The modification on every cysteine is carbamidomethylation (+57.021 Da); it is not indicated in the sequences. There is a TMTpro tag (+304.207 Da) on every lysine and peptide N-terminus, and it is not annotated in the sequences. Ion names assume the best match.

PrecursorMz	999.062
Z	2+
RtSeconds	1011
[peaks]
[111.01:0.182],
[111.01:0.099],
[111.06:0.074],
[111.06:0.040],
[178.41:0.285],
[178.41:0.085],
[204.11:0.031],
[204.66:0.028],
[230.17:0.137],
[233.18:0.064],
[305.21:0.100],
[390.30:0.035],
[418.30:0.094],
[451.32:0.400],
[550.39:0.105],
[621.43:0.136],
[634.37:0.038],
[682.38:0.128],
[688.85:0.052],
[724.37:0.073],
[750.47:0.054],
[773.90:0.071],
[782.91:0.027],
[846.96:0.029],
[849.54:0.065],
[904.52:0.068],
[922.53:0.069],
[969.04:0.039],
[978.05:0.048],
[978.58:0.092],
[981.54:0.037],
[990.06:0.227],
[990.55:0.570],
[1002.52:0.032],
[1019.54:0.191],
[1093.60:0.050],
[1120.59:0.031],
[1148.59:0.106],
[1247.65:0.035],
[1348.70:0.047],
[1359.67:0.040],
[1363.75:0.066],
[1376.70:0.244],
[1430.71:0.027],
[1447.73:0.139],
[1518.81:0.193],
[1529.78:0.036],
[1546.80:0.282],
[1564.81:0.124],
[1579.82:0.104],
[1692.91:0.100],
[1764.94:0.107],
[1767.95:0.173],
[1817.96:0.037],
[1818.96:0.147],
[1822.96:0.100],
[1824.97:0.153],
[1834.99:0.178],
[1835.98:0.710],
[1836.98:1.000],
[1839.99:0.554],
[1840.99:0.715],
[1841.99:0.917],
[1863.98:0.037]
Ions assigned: 990.55 = precursor-NH3^2, 451.32 = y(1), 1546.80 = b(11), 1376.70 = b(9), 990.06 = precursor-H2O^2, 1518.81 = a(11), 1019.54 = b(6), 1447.73 = b(10), 621.43 = y(3), 682.38 = y(9)^2, 1148.59 = b(7), 550.39 = y(2), 1579.82 = y(11), 305.21 = tag ion, 418.30 = b(1), 978.58 = y(6), 724.37 = b(10)^2, 773.90 = b(11)^2, 904.52 = b(5), 1363.75 = y(9), 849.54 = y(5), 750.47 = y(4), 688.85 = b(9)^2, 1093.60 = y(7), 1348.70 = a(9), 1359.67 = b(9)-NH3, 634.37 = b(3), 1529.78 = b(11)-NH3, 1247.65 = b(8), 390.30 = a(1), 1002.52 = b(6)-NH3, 1120.59 = a(7), 1430.71 = b(10)-NH3
Candidate peptides:
1) ISENRDEVEAVK 99%
Elemental formula: C73[13C]14H147N19[15N]4O29
Intensity explained: 38%
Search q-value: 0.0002
Neutral mass: 1996.109 Da
Order taken from the database: S2-E3, N4-R5

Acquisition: The sample comes from Homo sapiens. Experimental condition: strain: HCT116; material: cell lysate; extract: soluble fraction after 48-58 °C heat gradient; multiplexed treatments: water control, O-acetyl-ADP-ribose, ADP-ribose, nicotinamide, NAD, AMP (1 mM each). The sample was digested using trypsin. Mass spectrometer Orbitrap Fusion Lumos, fragmentation HCD.